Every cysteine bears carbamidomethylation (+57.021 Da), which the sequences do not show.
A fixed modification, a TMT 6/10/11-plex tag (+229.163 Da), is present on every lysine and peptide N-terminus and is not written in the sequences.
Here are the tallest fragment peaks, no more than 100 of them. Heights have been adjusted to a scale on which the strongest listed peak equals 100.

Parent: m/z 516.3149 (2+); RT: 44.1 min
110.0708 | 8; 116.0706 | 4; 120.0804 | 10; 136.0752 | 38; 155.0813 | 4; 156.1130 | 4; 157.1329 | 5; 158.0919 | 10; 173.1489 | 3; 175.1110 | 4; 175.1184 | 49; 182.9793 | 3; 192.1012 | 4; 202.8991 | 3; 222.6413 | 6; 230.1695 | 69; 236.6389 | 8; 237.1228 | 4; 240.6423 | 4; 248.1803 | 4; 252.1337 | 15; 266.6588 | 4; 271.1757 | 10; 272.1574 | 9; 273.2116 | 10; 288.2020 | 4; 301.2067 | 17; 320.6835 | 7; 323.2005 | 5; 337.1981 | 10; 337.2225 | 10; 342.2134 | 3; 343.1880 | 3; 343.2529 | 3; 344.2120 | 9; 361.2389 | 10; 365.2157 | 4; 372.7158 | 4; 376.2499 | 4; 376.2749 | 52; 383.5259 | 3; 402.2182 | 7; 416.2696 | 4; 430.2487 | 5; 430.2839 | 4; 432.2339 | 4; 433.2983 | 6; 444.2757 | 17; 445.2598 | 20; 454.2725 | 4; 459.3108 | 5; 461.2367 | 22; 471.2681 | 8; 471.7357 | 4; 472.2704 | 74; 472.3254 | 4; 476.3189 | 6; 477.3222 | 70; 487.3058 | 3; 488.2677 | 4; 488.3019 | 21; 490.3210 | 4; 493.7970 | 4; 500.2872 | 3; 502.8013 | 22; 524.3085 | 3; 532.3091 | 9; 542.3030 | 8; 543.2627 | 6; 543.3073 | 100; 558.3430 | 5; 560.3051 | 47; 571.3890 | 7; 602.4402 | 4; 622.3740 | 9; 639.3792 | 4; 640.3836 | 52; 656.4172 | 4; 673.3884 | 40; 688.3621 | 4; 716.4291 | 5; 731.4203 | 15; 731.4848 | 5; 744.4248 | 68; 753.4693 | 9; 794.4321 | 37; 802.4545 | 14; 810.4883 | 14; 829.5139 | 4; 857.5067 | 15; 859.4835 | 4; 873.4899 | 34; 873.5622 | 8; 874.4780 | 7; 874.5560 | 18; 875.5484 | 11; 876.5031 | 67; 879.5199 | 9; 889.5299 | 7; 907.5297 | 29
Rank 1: ACVIAIR (confidence 0.99)
Modified residues: only the fixed ones
Elemental formula: C42[13C]4H83N12[15N]O11S
Mass error: -0.8 ppm
Backbone bonds with an ion: 6 of 6
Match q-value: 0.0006
From protein: Acyl-coenzyme A oxidase (ACOX2, A0ABI7YSE2)
Protein's organism: Felis catus
Neutral mass: 1030.615 Da
Peak labels:
158.0919,y1-NH3
175.1184,y1
230.1695,cleaved tag
271.1757,y2-NH3
273.2116,a1
288.2020,y2
301.2067,b1
342.2134,y3-NH3
461.2367,b2
472.3254,y4
532.3091,a3
560.3051,b3
571.3890,y5
673.3884,b4
716.4291,a5
731.4203,y6
744.4248,b5
829.5139,a6
857.5067,b6

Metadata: Sample source (organism): Felis catus. Sample conditions: material: kidney medulla. For digestion, trypsin was used. What were the spectra measured on? Orbitrap Fusion Lumos.